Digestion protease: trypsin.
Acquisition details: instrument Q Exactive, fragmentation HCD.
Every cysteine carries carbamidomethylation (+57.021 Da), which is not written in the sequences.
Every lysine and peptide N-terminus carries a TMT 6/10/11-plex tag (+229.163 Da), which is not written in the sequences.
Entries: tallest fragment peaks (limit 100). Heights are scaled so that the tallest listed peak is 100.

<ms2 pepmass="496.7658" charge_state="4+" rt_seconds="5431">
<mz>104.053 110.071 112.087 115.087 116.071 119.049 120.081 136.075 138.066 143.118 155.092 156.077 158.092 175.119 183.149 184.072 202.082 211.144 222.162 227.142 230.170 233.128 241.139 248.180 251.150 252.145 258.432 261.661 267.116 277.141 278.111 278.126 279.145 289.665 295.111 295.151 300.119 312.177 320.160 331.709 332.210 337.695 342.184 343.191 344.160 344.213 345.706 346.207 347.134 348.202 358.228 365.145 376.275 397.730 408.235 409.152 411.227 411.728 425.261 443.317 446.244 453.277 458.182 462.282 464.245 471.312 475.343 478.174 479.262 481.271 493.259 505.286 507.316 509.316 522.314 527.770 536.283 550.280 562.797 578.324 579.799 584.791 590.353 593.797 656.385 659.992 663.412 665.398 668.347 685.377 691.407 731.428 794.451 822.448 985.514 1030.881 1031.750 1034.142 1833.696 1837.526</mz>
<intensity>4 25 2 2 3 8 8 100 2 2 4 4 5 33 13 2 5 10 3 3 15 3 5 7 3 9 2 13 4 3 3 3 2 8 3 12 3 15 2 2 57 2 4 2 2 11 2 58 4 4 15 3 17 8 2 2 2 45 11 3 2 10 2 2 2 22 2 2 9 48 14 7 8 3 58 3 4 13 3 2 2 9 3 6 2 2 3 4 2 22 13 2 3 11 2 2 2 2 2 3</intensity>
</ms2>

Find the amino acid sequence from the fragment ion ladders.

A precursor at m/z 496.7658 with charge 4+ means a neutral mass of 1983.034 Da.

We read the y series from the C-terminus, starting from water plus a proton (19.018):
y1 175.119: +156.101 = R
y2 312.177: +137.058 = H
y3 425.261: +113.084 = L/I
y4 522.314: +97.053 = P
y5 685.377: +163.063 = Y
Gap between the last y ion and the whole peptide (MH+): 1298.66 = a gap that this step does not resolve

Here is the b series, read from the N-terminus and starting from a proton (1.007):
b1 344.213: +343.206 = N with the terminal +229.16
b2 481.271: +137.058 = H
b3 578.324: +97.053 = P
b4 691.407: +113.083 = L/I
b5 822.448: +131.041 = M
b6 985.514: +163.066 = Y

Across the two ladders, b 985.514 to the complement of y 685.377: 314.16 = a gap that may be Q + W (this step gives no order)

The steps fix NHPLMY<gap 314.16>YPLHR, where a mass stands for residues that they leave open. Leu and Ile weigh the same, so both are written L.

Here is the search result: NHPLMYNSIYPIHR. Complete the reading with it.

314.16 = NSI (calculated 314.159)
Calculated mass 1983.035 Da; observed 1983.034 Da.

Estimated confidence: firm
Explained peaks: 175.12 is y1, 312.18 is y2, 425.26 is y3, 522.31 is y4, 261.66 is y4++, 685.38 is y5, 343.19 is y5++, 344.21 is b1, 481.27 is b2, 241.14 is b2++, 578.32 is b3, 289.67 is b3++, 691.41 is b4, 346.21 is b4++, 822.45 is b5, 411.73 is b5++, 985.51 is b6, 493.26 is b6++, 550.28 is b7++, 593.80 is b8++, 158.09 is y1-NH3, 295.15 is y2-NH3, 408.24 is y3-NH3, 505.29 is y4-NH3, 668.35 is y5-NH3, 464.25 is b2-NH3, 337.70 is b4-NH3++, 584.79 is b8-H2O++, 453.28 is a2, 663.41 is a4, 794.45 is a5, 183.15 is PL-CO internal, 184.07 is NS-H2O internal, 202.08 is NS internal, 211.14 is PL internal, 251.15 is IH internal, 267.12 is MY-CO internal, 278.11 is YN internal, 295.11 is MY internal, 342.18 is PLM internal, 347.13 is YNS-H2O internal, 348.20 is HPL internal, 365.15 is YNS internal, 409.15 is MYN internal, 104.05 is Imm-M, 110.07 is Imm-H, 112.09 is Imm-R-NH3, 136.08 is Imm-Y, 230.17 is whole tag